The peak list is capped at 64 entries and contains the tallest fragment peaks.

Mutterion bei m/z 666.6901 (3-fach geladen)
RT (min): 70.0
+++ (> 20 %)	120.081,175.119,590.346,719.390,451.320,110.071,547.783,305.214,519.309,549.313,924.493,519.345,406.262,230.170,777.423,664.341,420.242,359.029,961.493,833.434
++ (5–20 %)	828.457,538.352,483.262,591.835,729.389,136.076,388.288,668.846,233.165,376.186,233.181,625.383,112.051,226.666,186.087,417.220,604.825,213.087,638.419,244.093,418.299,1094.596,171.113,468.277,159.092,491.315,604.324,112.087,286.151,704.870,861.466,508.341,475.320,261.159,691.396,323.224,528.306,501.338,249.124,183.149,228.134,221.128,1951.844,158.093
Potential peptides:
#1 (+304.21)-DVAENAGLFIDFVQR, probability 99%
Monoisotopic mass: 1997.0543 Da; Precursor mass error: -2.9 ppm; Bonds covered: 12 of 14; Source protein: Pogo transposable element with ZNF domain (POGZ, Q7Z3K3); Species: Homo sapiens
Fragment ions:
mz,ion
112.087,imm. R-NH3
120.081,imm. F
158.093,y1-NH3
171.113,int(VA)
175.119,y1
186.087,int(NA)
228.134,int(VQ)
233.165,int(LF-CO)
244.093,int(EN)
261.159,int(LF)
286.151,y2-NH3
305.214,tag ion
376.186,int(FID)
420.242,b1
491.315,a2
519.309,b2
549.313,y4
590.346,b3
664.341,y5
691.396,a4
704.870,y12++
719.390,b4
777.423,y6
833.434,b5
924.493,y7
961.493,b7
1094.596,y9

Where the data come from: Sample origin: Homo sapiens. Conditions of this sample: strain: LNCaP; material: nuclear lysate. The proteins had been digested by trypsin. Mass spectrometer: Orbitrap Exploris 480. Fragmentation method: HCD.